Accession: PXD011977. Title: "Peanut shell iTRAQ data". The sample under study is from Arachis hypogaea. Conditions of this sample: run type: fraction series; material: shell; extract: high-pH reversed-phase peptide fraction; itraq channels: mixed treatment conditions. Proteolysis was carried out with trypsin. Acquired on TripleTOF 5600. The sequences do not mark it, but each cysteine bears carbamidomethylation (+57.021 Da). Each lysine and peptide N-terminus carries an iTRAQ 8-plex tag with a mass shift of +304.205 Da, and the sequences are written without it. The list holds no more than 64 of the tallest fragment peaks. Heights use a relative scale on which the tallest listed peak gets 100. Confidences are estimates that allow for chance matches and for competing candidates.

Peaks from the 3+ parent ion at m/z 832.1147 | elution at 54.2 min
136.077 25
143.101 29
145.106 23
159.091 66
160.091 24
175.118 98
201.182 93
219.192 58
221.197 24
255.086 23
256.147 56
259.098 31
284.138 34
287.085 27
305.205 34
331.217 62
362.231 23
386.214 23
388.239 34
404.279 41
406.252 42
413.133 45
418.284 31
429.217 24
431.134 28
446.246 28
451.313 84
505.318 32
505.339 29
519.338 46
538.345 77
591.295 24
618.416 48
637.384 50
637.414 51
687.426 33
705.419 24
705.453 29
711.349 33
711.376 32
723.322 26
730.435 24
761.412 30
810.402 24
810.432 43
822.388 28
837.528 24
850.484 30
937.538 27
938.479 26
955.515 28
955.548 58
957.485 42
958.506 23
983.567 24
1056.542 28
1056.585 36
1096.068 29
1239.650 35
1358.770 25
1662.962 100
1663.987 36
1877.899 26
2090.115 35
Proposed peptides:
* FSGDVFVLDTETLEWK - 0.90
Mods: only the fixed ones
Elemental formula: C102[13C]14H176N24[15N]2O34
Intensity explained: 16%
Cleavages seen: 6 of 15
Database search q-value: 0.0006
Protein: Nitrile-specifier protein (Ahy_B04g068970, A0A444ZBG5)
Stretches of unproven order: F1-D4, L8-E14
Peak labels:
W immonium 159.091
y1 451.313
y2 637.384
b4 711.349
y9-NH3^2 711.376
b5 810.432
b6 957.485
b7 1056.585